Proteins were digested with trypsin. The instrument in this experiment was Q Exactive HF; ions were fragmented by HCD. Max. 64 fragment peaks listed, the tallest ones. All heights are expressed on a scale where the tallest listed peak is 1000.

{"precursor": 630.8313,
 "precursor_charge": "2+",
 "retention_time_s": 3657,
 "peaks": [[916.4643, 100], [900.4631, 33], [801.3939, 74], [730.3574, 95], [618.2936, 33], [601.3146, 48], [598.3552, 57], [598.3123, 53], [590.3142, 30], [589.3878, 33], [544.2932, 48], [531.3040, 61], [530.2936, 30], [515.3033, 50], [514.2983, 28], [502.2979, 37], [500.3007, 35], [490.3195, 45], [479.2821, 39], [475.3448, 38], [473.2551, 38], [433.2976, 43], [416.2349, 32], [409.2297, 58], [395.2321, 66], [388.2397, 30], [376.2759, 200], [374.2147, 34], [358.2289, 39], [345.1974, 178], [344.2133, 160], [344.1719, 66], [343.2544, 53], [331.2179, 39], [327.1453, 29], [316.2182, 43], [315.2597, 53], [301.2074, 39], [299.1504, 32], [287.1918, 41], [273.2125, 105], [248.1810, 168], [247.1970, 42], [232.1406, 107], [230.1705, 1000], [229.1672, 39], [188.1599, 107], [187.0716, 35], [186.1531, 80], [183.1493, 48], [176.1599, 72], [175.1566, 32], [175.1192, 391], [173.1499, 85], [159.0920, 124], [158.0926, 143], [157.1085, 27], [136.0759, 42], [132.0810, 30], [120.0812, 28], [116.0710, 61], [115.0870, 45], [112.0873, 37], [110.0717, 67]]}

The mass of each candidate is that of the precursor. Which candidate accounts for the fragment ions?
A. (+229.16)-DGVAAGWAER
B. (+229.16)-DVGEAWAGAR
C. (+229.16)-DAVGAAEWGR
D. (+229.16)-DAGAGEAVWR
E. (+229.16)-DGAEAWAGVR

Selected: D, (+229.16)-DAGAGEAVWR. In terms of matched b and y ions, the counts are 4 for A, 4 for B, 7 for C, 11 for D and 4 for E.

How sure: 0.99
Peak annotations: whole tag at 230.17 | y(1) at 175.12 | b(1) at 345.20 | y(1)-NH3 at 158.09 | W immonium at 159.09 | y(9) at 916.46 | b(6) at 730.36 | b(7) at 801.39 | y(2)-NH3 at 344.17 | y(4) at 531.30 | b(5) at 601.31 | b(4) at 544.29 | b(3) at 473.26 | R-NH3 immonium at 112.09 | b(8) at 900.46 | b(2) at 416.23 | a(2) at 388.24 | y(1)-H2O at 157.11